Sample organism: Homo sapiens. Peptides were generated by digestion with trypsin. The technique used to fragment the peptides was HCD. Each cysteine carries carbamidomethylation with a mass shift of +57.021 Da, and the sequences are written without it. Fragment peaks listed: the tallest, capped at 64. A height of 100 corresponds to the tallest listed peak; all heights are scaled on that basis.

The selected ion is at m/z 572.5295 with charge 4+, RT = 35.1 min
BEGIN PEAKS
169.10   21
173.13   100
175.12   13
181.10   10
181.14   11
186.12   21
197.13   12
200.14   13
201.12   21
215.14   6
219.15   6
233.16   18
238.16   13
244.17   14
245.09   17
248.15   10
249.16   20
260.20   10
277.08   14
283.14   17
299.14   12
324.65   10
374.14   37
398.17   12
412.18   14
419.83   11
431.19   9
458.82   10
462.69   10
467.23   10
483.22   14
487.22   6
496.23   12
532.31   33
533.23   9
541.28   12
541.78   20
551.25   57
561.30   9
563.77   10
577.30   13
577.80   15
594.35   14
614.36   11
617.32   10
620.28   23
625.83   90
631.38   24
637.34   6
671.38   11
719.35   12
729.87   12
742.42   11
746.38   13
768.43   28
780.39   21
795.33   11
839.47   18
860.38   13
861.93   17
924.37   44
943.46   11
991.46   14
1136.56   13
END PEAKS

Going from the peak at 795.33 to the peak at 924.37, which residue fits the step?
Peak-to-peak difference 129.04; matches glutamate (E), residue mass 129.04.

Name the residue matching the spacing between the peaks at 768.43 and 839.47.
The match is alanine (A): gap 71.04, residue mass 71.04.

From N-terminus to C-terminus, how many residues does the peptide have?
The peptide is 21 residues long.

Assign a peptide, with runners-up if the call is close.
GKYSDPM(ox)EIPANEAHVSANLK
Match probability: 99%

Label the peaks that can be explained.
  169.10 b2-NH3+
  186.12 b2+
  245.09 internal PM(ox)
  260.20 y2+
  277.08 internal M(ox)E
  283.14 internal PAN
  324.65 b6++
  374.14 internal PM(ox)E
  398.17 b7++
  412.18 internal PANE
  462.69 b8++
  483.22 internal PANEA
  487.22 internal PM(ox)EI
  532.31 y5+
  533.23 b5-H2O+
  541.78 y10++
  551.25 b5+
  577.30 y11++
  577.80 y11++ isotope
  617.32 y12-NH3++
  620.28 internal PANEAH
  625.83 y12++
  631.38 y6+
  768.43 y7+
  795.33 b7+
  839.47 y8+
  860.38 b8-CH4SO+
  924.37 b8+
  1136.56 y11-NH3+

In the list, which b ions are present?
b2, b5, b6, b7 and b8.

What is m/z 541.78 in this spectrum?
At m/z 541.78: y10++, corresponding to the last 10 residues (NEAHVSANLK), charge 2+.

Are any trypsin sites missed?
Cleavage did not occur after K2; the total is 1.

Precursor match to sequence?
The calculated m/z comes out at 572.5310, for an error of -2.7 ppm.